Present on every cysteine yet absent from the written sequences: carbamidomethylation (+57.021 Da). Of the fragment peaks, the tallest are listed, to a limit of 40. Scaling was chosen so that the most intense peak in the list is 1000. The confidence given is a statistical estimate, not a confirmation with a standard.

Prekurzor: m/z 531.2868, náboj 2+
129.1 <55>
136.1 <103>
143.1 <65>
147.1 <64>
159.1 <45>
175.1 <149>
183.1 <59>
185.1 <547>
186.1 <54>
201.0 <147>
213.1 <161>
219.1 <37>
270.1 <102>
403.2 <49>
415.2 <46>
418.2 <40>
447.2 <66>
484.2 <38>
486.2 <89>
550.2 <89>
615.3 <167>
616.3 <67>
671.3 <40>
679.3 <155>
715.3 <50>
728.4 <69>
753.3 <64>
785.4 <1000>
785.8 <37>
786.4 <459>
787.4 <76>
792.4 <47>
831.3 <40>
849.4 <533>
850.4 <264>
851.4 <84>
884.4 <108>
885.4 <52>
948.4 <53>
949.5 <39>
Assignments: 175.1: y1+, 185.1: a2+, 213.1: b2+, 270.1: b3+, 403.2: y3+, 484.2: a5+, 550.2: y4+, 679.3: y5+, 792.4: y6+, 831.3: y7-H2O+, 849.4: y7+, 850.4: y7+ isotope, 948.4: y8+, 949.5: y8+ isotope
Putative IDs:
1. LVGLEM(ox)LDR (prob. 99%)
PTMs: oxidation on M6 | Precursor error: +0.3 ppm | Explained intensity: 42% | Bond coverage: 7 of 8 | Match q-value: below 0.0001 | Source protein: Aminomethyltransferase (gcvT, Q113P0) | Residues: 297-305 | Order not shown by the fragments: L7-D8

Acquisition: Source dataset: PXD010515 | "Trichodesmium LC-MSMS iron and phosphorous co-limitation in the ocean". Material from Trichodesmium erythraeum IMS101 was analysed. Protein digestion was performed with trypsin. Note that the instrument was Orbitrap Fusion. Fragment masses are of low resolution, good to about 0.5 m/z.